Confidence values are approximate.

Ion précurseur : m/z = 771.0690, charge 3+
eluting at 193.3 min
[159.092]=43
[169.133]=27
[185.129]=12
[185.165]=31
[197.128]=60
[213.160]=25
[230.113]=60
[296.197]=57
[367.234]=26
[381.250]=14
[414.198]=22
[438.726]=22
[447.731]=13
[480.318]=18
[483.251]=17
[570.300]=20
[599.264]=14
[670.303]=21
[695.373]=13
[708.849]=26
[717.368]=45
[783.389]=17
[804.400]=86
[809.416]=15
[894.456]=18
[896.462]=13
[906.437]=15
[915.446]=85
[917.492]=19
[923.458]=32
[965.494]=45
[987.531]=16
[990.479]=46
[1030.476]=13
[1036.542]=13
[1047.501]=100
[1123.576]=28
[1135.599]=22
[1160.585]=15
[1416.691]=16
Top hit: LVFSEPLDTSVSLNNSTFNVK
Est. probability: 0.90
Modified residues: none
Molecular formula: C103H163N25O35
Cleavages seen: 6 of 20
Stretches of unproven order: L1-V2, F3-V11, S16-K21
Explained peaks: 185.165 is a2, 213.160 is b2, 695.373 is y6, 809.416 is y7, 906.437 is y8-NH3, 923.458 is y8, 1036.542 is y9, 1123.576 is y10

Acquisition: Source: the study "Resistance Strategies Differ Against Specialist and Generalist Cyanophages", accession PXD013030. The sample: organism: Synechococcus; treatment: cyanophage infection. Digestion of the proteins employed trypsin. MS instrument: Q Exactive | fragmentation: HCD.